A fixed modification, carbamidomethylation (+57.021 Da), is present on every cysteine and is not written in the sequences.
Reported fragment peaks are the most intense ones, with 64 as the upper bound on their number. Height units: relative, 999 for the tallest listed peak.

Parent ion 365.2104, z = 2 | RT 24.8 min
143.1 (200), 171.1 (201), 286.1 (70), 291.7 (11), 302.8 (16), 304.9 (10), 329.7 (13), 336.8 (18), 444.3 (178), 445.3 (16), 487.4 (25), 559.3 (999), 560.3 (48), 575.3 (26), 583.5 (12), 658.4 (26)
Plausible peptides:
* AVDPSIK (95%)
Theoretical neutral mass: 728.4069 Da
Precursor mass error: -0.8 ppm
Matched intensity: 93%
Backbone bonds with an ion: 3 of 6
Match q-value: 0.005
Organism: Mesomycoplasma hyopneumoniae
What each peak is: y4 (444.3); y5 (559.3); y6 (658.4); b2 (171.1); b3 (286.1); a2 (143.1); y4 13C (445.3); y5 13C (560.3)

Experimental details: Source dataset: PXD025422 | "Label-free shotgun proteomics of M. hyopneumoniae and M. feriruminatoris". The study covers Mesomycoplasma hyopneumoniae 232 and Mycoplasma feriruminatoris. Sample conditions: strain: 232; material: cells; medium: Hayflick medium without glucose with 0.5% sodium pyruvate; time: 48 h growth. The enzyme used for digestion was trypsin. Instrument and fragmentation method: LTQ Orbitrap Velos, CID. Fragment tolerance: 0.5 m/z.